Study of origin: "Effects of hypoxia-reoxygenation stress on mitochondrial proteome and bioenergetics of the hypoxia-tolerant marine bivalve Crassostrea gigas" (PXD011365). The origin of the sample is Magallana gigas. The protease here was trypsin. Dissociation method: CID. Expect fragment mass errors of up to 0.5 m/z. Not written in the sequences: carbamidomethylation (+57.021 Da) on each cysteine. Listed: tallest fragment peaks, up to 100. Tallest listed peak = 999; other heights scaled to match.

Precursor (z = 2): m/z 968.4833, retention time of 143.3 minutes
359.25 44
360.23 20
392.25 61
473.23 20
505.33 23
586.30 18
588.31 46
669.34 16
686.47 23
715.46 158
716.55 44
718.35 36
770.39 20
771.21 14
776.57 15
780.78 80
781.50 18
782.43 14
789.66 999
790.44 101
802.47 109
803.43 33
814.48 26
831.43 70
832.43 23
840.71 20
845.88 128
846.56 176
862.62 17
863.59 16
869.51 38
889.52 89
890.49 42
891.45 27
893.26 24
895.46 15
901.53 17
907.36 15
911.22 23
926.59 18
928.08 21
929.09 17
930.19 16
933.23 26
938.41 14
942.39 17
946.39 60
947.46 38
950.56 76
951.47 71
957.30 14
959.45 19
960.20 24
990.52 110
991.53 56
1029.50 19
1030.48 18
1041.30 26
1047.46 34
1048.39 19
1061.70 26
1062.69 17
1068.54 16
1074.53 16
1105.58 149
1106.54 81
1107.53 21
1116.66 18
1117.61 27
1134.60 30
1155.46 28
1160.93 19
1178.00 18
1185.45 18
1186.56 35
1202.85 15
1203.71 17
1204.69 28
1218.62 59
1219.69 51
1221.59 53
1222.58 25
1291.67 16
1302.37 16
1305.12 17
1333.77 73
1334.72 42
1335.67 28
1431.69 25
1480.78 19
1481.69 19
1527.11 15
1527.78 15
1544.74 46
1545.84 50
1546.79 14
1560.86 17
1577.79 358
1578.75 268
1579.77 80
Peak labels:
y3 +NMK: 392.25
y4 +I: 505.33
y6 +PL: 715.46
y7 +S: 802.47
y8 +S: 889.52
y9 +T: 990.52
y10 +D: 1105.58
y11 +L: 1218.62
y12 +D: 1333.77
y14 +PF: 1577.79
y14²⁺: 789.66
y15²⁺ +I: 845.88
b3 +MNI: 359.25
b6 +PFD: 718.35
b7 +L: 831.43
b8 +D: 946.39
b9 +T: 1047.46
b10 +S: 1134.60
b11 +S: 1221.59
b13 +PL: 1431.69
b14 +I: 1544.74
b7-NH3: 814.48
b10-NH3: 1117.61
b11-NH3: 1204.69
y6 isotope: 716.55
b7 isotope: 832.43
y8 isotope: 890.49
b8 isotope: 947.46
y9 isotope: 991.53
b9 isotope: 1048.39
y10 isotope: 1106.54
y11 isotope: 1219.69
b11 isotope: 1222.58
y12 isotope: 1334.72
b14 isotope: 1545.84
y14 isotope: 1578.75
Best candidate: MNIPFDLDTSSPLINMK - 99%
Formula: C85H138N20O27S2
Monoisotopic mass: 1934.9482 Da
Precursor error: +2.0 ppm
Bonds covered: 11 of 16
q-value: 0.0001